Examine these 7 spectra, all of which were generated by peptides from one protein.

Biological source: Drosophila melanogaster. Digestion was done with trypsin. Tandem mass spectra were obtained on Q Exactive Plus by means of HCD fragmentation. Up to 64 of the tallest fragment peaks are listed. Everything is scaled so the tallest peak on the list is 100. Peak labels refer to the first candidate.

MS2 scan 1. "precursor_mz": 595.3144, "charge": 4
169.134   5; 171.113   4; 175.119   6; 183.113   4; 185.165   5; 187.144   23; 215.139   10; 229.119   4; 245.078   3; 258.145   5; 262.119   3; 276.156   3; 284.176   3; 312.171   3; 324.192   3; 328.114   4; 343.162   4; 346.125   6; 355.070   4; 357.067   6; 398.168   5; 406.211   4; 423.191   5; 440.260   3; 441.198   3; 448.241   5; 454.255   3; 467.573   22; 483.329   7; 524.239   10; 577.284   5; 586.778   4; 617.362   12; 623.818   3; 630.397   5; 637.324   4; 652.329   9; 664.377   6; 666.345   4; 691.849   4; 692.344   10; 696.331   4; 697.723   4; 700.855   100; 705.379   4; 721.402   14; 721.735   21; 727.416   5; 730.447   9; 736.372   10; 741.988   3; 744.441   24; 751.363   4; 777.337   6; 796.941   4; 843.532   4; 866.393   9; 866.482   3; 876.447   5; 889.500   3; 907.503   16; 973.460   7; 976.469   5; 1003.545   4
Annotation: 276.156 y2 +EK | 448.241 y4 +TA | 577.284 y5 +E | 705.379 y6 +K | 889.500 y8 +AL | 1003.545 y9 +N | 623.818 y11++ +NE | 652.329 y12++ +G | 700.855 y13++ +P | 467.573 y13+++ | 736.372 y14++ +A | 483.329 b5 | 630.397 b6 +F | 744.441 b7 +N | 907.503 b8 +Y | 454.255 b8++ | 258.145 y2-H2O | 691.849 y13-H2O++ | 692.344 y13-NH3++ | 727.416 b7-NH3 | 171.113 IG internal | 262.119 FN internal | 398.168 PGNE internal
What it could be:
* KIGLAFNYAPGNENALKETAEK (high)

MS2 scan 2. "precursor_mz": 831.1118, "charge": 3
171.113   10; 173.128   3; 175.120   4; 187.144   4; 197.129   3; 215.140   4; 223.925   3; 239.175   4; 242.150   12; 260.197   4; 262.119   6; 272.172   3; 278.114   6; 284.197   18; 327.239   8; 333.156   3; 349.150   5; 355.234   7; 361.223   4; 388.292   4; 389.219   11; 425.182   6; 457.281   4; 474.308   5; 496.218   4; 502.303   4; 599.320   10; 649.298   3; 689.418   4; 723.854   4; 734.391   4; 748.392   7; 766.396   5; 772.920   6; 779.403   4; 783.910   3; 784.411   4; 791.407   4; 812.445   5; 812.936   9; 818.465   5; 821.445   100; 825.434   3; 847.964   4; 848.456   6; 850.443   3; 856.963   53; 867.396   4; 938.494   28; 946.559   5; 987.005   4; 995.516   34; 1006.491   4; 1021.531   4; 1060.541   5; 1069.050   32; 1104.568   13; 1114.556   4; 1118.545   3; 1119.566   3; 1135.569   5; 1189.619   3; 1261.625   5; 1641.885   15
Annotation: 260.197 y2 +LK | 388.292 y3 +K | 689.418 y6 +TAE | 818.465 y7 +E | 946.559 y8 +K | 772.920 y14++ | 1641.885 y15 +P | 821.445 y15++ | 856.963 y16++ +A | 938.494 y17++ +Y | 995.516 y18++ +N | 1069.050 y19++ +F | 1104.568 y20++ +A | 1189.619 y22++ +GL | 171.113 b2 +IG | 284.197 b3 +L | 355.234 b4 +A | 502.303 b5 +F | 779.403 b7 +NY | 850.443 b8 +A | 812.445 y15-H2O++ | 812.936 y15-NH3++ | 847.964 y16-H2O++ | 848.456 y16-NH3++ | 987.005 y18-NH3++ | 1060.541 y19-NH3++ | 599.320 b6-NH3 | 327.239 a4 | 474.308 a5 | 825.434 p-NH3+++ | 242.150 GLA internal | 262.119 FN internal | 278.114 NY internal | 333.156 AFN internal | 349.150 NYA internal | 389.219 GLAF internal | 425.182 FNY internal | 496.218 AFNY internal
What it could be:
* IGLAFNYAPGNENALKETAEKLK (high)

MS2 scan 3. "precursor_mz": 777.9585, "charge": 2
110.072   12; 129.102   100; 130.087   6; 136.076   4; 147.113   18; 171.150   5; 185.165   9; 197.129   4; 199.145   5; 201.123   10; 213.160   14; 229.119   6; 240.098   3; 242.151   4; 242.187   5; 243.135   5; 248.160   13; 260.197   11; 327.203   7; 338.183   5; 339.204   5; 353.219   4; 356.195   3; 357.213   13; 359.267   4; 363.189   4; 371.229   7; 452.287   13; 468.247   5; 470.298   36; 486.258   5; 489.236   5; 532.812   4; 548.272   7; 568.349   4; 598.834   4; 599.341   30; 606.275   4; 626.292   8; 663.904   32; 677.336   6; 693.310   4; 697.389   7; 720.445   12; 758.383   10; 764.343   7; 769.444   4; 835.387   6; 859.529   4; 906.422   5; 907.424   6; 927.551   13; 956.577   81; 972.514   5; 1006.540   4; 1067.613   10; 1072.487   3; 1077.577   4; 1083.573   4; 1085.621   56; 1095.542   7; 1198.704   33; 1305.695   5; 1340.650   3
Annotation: 147.113 y1 +K | 260.197 y2 +L | 359.267 y3 +V | 859.529 y8 | 956.577 y9 +P | 1085.621 y10 +E | 1198.704 y11 +I | 663.904 y12++ +K | 720.445 y13++ +I | 229.119 b2 +DI | 357.213 b3 +K | 470.298 b4 +I | 599.341 b5 +E | 1083.573 b10 | 598.834 b11++ +I | 129.102 y1-H2O | 130.087 y1-NH3 | 242.187 y2-H2O | 371.229 y7-NH3++ | 1067.613 y10-H2O | 339.204 b3-H2O | 452.287 b4-H2O | 201.123 a2 | 769.444 p-NH3++ | 185.165 IV-CO internal | 213.160 IV internal | 242.151 QI internal | 243.135 IE internal
What it could be:
* DIKIEPTTGQIVLK (high)

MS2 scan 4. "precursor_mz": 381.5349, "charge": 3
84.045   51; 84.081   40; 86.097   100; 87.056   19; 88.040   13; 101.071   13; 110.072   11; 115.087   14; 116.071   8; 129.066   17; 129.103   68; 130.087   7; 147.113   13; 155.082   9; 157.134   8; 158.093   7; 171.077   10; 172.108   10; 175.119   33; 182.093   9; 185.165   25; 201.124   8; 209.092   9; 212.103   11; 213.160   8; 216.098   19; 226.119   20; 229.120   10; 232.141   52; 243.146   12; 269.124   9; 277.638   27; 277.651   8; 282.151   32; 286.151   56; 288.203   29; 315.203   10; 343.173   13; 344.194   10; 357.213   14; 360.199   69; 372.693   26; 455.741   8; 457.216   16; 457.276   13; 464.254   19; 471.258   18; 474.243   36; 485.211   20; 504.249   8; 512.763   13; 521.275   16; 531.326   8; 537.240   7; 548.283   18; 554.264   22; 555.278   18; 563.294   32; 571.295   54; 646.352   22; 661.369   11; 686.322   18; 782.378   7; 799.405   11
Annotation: 175.119 y1 +R | 232.141 y2 +G | 360.199 y3 +Q | 474.243 y4 +N | 571.295 y5 +P | 286.151 y5++ | 686.322 y6 +D | 799.405 y7 +I | 464.254 y8++ +K | 521.275 y9++ +N | 216.098 b2 +TN | 344.194 b3 +K | 457.276 b4 +I | 158.093 y1-NH3 | 343.173 y3-NH3 | 457.216 y4-NH3 | 554.264 y5-NH3 | 277.638 y5-NH3++ | 782.378 y7-NH3 | 455.741 y8-NH3++ | 512.763 y9-NH3++ | 555.278 b5-NH3 | 277.651 b5-H2O++ | 201.124 ID-CO internal | 212.103 PN internal | 229.120 ID internal | 243.146 NK internal | 357.213 KID internal | 471.258 NKID internal | 84.045 imm(Q-NH3) | 84.081 imm(K-NH3) | 86.097 imm(L/I) | 87.056 imm(N) | 88.040 imm(D) | 101.071 imm(Q)
What it could be:
* TNKIDPNQGR (high)

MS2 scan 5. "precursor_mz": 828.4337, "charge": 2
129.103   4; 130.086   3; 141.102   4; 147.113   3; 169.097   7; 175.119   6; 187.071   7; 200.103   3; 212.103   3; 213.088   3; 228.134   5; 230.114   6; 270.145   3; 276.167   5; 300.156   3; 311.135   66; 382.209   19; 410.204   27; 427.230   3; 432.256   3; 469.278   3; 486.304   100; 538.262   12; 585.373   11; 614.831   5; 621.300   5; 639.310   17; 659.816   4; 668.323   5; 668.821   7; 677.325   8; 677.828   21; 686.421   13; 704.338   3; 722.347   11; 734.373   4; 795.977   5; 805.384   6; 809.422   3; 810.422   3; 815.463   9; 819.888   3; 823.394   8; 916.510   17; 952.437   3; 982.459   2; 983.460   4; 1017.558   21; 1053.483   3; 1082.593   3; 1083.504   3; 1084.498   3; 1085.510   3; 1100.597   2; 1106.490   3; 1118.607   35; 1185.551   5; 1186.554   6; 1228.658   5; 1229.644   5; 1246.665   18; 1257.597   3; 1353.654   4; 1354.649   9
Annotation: 175.119 y1 +R | 276.167 y2 +T | 486.304 y4 +PI | 585.373 y5 +V | 686.421 y6 +T | 815.463 y7 +E | 916.510 y8 +T | 1017.558 y9 +T | 1118.607 y10 +T | 1246.665 y11 +Q | 311.135 b3 +[Gln->pyro-Glu]-QAQ | 410.204 b4 +V | 538.262 b5 +Q | 639.310 b6 +T | 469.278 y4-NH3 | 1100.597 y10-H2O | 1228.658 y11-H2O | 1229.644 y11-NH3 | 614.831 y11-H2O++ | 621.300 b6-H2O | 722.347 b7-H2O | 823.394 b8-H2O | 952.437 b9-H2O | 1053.483 b10-H2O | 382.209 a4 | 200.103 AQ internal | 212.103 QT-H2O internal | 228.134 QV internal | 230.114 QT internal | 427.230 AQVQ internal
What it could be:
* [Gln->pyro-Glu]-QAQVQTTTETVPITR (high)

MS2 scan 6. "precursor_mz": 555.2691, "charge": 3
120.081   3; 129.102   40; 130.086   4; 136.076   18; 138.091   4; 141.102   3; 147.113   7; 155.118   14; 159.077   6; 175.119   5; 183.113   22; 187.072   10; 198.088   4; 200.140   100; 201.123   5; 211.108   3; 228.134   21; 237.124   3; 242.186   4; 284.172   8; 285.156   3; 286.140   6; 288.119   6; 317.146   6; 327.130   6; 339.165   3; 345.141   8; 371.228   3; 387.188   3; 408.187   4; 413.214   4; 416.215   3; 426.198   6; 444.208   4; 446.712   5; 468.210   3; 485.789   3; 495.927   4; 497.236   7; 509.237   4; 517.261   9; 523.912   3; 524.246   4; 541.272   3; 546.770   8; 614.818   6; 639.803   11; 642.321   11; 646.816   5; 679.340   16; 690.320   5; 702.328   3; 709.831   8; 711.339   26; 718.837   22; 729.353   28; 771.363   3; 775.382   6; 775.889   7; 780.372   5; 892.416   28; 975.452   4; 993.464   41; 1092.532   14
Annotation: 147.113 y1 +K | 284.172 y2 +H | 413.214 y3 +E | 541.272 y4 +Q | 642.321 y5 +T | 729.353 y6 +S | 892.416 y7 +Y | 446.712 y7++ | 993.464 y8 +T | 497.236 y8++ | 1092.532 y9 +V | 546.770 y9++ | 639.803 y11++ +GE | 690.320 y12++ +T | 718.837 y13++ +G | 775.382 y14++ +L | 228.134 b2 +NL | 285.156 b3 +G | 129.102 y1-H2O | 130.086 y1-NH3 | 524.246 y4-NH3 | 711.339 y6-H2O | 975.452 y8-H2O | 709.831 y13-H2O++ | 211.108 b2-NH3 | 426.198 b5-NH3 | 200.140 a2 | 159.077 GT internal | 183.113 VT-H2O internal | 187.072 GE internal | 201.123 VT internal | 286.140 GEV internal | 288.119 TGE internal | 317.146 STQ internal | 345.141 GTGE internal | 387.188 TGEV internal | 136.076 imm(Y) | 775.889 y14++ isotope
What it could be:
* NLGTGEVTYSTQEHK (high)

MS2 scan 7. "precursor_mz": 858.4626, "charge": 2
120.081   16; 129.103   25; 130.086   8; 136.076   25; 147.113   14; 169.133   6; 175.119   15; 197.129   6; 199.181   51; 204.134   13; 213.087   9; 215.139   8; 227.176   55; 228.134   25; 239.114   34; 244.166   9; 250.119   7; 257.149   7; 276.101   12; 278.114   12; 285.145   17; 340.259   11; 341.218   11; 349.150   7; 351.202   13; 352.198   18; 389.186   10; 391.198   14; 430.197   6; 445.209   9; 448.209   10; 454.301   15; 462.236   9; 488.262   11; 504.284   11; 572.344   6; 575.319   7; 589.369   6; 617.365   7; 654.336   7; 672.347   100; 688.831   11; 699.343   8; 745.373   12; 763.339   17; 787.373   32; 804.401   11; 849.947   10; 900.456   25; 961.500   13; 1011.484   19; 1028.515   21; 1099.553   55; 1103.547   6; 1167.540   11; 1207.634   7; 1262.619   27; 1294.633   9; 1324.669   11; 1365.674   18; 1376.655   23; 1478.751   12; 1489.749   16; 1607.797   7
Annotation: 147.113 y1 +K | 204.134 y2 +G | 351.202 y3 +F | 488.262 y4 +H | 672.347 y6 +PS | 787.373 y7 +D | 900.456 y8 +I | 1028.515 y9 +Q | 1099.553 y10 +A | 1262.619 y11 +Y | 1376.655 y12 +N | 688.831 y12++ | 1489.749 y13 +L | 745.373 y13++ | 227.176 b2 +LI | 340.259 b3 +L | 454.301 b4 +N | 617.365 b5 +Y | 129.103 y1-H2O | 130.086 y1-NH3 | 654.336 y6-H2O | 1011.484 y9-NH3 | 199.181 a2 | 589.369 a5 | 849.947 p-NH3++ | 213.087 DP internal | 228.134 LN internal | 250.119 NY-CO internal | 278.114 NY internal | 341.218 ILN internal | 349.150 NYA internal | 391.198 LNY internal | 462.236 LNYA internal | 504.284 ILNY internal | 120.081 imm(F) | 136.076 imm(Y)
What it could be:
* LILNYAQIDPSHFGK (high)

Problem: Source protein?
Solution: Protein 4.1 homolog (cora, Q9V8R9).